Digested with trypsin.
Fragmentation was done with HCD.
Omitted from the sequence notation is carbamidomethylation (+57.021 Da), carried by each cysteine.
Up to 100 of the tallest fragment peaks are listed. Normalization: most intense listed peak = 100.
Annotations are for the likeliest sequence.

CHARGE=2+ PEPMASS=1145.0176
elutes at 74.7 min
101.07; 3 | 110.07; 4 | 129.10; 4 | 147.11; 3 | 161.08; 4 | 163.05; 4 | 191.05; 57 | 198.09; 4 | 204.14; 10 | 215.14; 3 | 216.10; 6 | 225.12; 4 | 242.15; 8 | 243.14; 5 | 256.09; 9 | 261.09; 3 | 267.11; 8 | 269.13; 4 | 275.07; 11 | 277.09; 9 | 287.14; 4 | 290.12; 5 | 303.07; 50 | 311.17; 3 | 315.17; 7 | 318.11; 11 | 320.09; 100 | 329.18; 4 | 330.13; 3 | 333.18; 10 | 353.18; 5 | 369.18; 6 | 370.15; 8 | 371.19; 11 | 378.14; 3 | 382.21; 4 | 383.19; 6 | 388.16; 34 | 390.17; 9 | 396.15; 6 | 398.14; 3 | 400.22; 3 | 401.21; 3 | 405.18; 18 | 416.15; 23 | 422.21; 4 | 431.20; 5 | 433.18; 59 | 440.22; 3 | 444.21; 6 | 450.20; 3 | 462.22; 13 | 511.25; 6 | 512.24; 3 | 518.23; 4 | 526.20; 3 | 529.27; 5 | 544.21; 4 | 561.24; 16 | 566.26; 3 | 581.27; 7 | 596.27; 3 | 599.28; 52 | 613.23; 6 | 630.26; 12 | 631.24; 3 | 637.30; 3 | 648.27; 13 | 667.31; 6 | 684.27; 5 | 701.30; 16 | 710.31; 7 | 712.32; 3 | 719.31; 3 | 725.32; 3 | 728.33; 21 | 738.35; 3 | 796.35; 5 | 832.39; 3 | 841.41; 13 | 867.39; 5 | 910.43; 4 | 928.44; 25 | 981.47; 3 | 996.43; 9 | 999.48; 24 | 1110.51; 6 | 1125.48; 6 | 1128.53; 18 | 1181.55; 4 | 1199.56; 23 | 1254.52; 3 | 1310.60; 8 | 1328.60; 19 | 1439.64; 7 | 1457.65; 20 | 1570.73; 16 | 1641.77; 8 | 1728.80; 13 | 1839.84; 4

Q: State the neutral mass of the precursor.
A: The value is 2288.021 Da, the product of (m/z − 1.00728) and 2.

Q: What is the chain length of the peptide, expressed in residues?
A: 20 amino acid residues.

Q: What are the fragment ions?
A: y1 = 147.11, y2 = 204.14, y3 = 333.18, y4 = 462.22, y5 = 599.28, y6 = 728.33, y7 = 841.41, y8 = 928.44, y9 = 999.48, y10 = 1128.53, y11 = 1199.56, y12 = 1328.60, y13 = 1457.65, y14 = 1570.73, y15 = 1641.77, y16 = 1728.80, b1 = 191.05, b2 = 320.09, b3 = 433.18, b4 = 561.24, b5 = 648.27, b6 = 719.31, b7 = 832.39, y1-H2O = 129.10, y3-H2O = 315.17, y4-H2O = 444.21, y5-H2O = 581.27, y6-H2O = 710.31, y8-H2O = 910.43, y9-H2O = 981.47, y10-H2O = 1110.51, y11-H2O = 1181.55, y12-H2O = 1310.60, y13-H2O = 1439.64, y17-NH3 = 1839.84, b2-CH4SO = 256.09, b3-CH4SO = 369.18, b4-NH3 = 544.21, b5-H2O = 630.26, b5-NH3 = 631.24, b6-H2O = 701.30, a1 = 163.05, a3 = 405.18, QS-H2O internal = 198.09, EL-CO internal = 215.14, QS internal = 216.10, EL-H2O internal = 225.12, LQ internal = 242.15, EL internal = 243.14, EH internal = 267.11, QSA-H2O internal = 269.13, QSA internal = 287.14, LQS-H2O internal = 311.17, LQS internal = 329.18, EEA internal = 330.13, ELQ-H2O internal = 353.18, ELQ internal = 371.19, EHE-H2O internal = 378.14, EHE internal = 396.15, LQSA internal = 400.22, SALE internal = 401.21, immonium Q = 101.07, immonium H = 110.07

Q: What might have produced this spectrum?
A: [Carbamyl]-M[Oxidation]ELQSALEEAEASLEHEEGK
Chance of being right: 0.99

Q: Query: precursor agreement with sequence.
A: The m/z calculates to 1145.0130, so the error is +4.0 ppm.

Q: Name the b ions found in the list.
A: b1, b2, b3, b4, b5, b6 and b7.

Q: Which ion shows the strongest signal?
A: At m/z 320.09: b2, corresponding to the first 2 residues (ME), charge 1+.